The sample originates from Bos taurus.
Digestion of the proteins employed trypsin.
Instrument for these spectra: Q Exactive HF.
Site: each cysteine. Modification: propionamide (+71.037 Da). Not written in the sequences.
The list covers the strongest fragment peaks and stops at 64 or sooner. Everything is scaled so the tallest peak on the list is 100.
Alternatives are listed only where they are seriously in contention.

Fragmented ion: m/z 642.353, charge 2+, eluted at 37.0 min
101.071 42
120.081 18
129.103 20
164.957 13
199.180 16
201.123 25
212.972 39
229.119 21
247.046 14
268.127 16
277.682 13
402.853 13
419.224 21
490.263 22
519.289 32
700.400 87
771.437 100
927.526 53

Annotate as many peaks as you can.
y4 419.224, y5 490.263, y7 700.400, y8 771.437, y10 927.526, b2 229.119, y1-H2O 129.103, y11-H2O(2+) 519.289, a2 201.123, Imm-Q 101.071

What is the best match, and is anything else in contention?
{"LDQGVAPLAGTNK": "99%"}

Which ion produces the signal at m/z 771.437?
m/z 771.437 is y8: the last 8 residues (APLAGTNK), charge 1+.